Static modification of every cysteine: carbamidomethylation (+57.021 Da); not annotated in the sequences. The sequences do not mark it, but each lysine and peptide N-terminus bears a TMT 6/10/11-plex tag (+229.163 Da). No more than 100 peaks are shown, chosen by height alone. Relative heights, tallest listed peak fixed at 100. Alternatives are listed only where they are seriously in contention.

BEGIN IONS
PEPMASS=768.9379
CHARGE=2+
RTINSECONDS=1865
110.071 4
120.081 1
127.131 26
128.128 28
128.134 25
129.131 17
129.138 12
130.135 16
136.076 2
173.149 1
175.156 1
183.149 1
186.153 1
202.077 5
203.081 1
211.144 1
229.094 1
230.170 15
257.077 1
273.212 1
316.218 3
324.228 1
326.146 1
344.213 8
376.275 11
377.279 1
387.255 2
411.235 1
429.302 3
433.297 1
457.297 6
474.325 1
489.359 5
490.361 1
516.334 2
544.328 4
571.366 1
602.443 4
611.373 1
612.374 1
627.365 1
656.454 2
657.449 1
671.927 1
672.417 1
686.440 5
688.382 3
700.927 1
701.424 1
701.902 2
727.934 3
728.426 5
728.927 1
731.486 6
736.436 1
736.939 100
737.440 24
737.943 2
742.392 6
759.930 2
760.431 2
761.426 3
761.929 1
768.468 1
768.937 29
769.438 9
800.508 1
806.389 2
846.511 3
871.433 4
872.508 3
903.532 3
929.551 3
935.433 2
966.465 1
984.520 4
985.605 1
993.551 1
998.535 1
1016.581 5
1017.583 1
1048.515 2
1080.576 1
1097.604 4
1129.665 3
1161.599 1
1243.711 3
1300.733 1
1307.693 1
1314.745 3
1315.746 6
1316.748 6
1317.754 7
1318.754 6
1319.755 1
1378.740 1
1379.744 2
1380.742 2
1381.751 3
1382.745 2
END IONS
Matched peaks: 127.131 is reporter ion; 128.128 is reporter ion; 128.134 is reporter ion; 129.131 is reporter ion; 129.138 is reporter ion; 130.135 is reporter ion; 230.170 is cleaved tag; 316.218 is a1; 344.213 is b1; 376.275 is y1; 377.279 is y1 13C; 429.302 is a2; 457.297 is b2; 489.359 is y2; 490.361 is y2 13C; 516.334 is a3; 544.328 is b3; 602.443 is y3; 627.365 is b4-CH4SO; 731.486 is y4; 736.939 is parent-CH4SO²⁺; 737.440 is parent-CH4SO²⁺ 13C; 737.943 is parent-CH4SO²⁺ 13C2; 742.392 is b5-CH4SO; 759.930 is parent-H2O²⁺; 760.431 is parent-H2O²⁺ 13C; 768.937 is parent²⁺; 769.438 is parent²⁺ 13C; 806.389 is b5; 846.511 is y5; 871.433 is b6-CH4SO; 929.551 is y6-CH4SO; 935.433 is b6; 984.520 is b7-CH4SO; 993.551 is y6; 1016.581 is y7-CH4SO; 1017.583 is y7-CH4SO 13C; 1048.515 is b7; 1080.576 is y7; 1097.604 is b8-CH4SO; 1129.665 is y8-CH4SO; 1161.599 is b8
Candidate: NLSM[Oxidation]DELLK
How sure: near certain
Molecular formula: C61[13C]8H119N13[15N]2O21S
Monoisotopic mass: 1535.8635 Da
Mass error: -1.4 ppm
Bonds covered: 8 of 8
Measured neutral mass: 1535.861 Da
Residues the ladder does not order: none

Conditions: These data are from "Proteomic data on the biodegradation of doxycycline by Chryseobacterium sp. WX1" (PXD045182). Sample organism: Chryseobacterium sp. P567. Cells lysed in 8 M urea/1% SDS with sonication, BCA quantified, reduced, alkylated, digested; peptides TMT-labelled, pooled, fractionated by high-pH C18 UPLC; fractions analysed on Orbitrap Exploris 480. Recorded for this sample: strain: WX1; material: cells; time: 24 h; medium: doxycycline degradation medium. The digesting enzyme was trypsin. The fragmentation method was HCD, and the measurements were made on Orbitrap Exploris 480.